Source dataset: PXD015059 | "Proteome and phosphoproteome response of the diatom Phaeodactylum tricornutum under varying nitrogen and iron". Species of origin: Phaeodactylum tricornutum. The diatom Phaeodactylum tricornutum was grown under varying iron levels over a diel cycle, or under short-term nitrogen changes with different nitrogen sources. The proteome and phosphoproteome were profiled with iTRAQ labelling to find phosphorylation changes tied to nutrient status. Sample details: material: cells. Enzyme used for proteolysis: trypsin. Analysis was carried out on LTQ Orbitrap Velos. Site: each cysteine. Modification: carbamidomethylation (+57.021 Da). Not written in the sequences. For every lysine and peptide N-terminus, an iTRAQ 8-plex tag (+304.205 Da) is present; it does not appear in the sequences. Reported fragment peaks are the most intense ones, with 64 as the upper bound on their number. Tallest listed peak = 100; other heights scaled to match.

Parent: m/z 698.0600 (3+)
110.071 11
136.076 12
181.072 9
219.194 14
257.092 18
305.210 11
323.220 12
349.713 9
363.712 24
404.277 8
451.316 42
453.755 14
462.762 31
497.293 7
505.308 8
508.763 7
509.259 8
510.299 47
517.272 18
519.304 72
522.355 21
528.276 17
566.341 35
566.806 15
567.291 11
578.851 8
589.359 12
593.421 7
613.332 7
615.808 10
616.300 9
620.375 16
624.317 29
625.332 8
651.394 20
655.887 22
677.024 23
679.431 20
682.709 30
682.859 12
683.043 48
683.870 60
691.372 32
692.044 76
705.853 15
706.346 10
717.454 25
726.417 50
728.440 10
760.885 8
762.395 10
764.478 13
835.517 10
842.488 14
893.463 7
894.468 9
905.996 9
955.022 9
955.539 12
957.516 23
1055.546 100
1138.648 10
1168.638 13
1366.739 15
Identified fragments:
110.071 → immonium H
305.210 → intact tag
363.712 → b4 2+
404.277 → b1
453.755 → b6-H2O 2+
462.762 → b6 2+
510.299 → b7-H2O 2+
519.304 → b7 2+
528.276 → y9 2+
589.359 → b3
682.859 → b10 2+
683.870 → y12 2+
692.044 → precursor-H2O 3+
726.417 → b4
728.440 → y6
1055.546 → y9
1168.638 → y10
1366.739 → y12
Possible peptides:
  VGQHPTLPDDLQALQR: 90%
PTMs: only the fixed ones | Theoretical neutral mass: 2091.1380 Da | Bonds covered: 6 of 15 | Protein match: beta-N-acetylhexosaminidase (PTTT1_LOCUS55519, A0A8J9X965) | Precursor neutral mass: 2091.158 Da | Stretches of unproven order: G2-Q3, P5-T6, P8-D10, L11-R16